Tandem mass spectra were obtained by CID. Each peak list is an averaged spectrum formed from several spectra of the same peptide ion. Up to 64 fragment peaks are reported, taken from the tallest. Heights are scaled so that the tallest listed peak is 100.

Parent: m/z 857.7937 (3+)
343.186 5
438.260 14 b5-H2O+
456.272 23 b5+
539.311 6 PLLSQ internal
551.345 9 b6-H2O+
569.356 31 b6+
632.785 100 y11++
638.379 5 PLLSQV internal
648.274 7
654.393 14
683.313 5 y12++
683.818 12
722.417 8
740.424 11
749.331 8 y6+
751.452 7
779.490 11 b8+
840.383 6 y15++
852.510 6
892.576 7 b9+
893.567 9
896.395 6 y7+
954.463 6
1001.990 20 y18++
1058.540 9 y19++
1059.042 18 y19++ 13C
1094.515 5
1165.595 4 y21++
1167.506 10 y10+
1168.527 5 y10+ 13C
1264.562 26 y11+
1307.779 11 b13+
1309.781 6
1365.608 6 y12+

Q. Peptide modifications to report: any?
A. None to report.

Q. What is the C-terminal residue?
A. Arginine, written R.

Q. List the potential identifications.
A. AGITILPLLSQVTPPSSFTQDETR [0.99]

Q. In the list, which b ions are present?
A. b5, b6, b8, b9 and b13.

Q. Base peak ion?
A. Peak at m/z 632.785, assigned y11++: the last 11 residues (PPSSFTQDETR), charge 2+.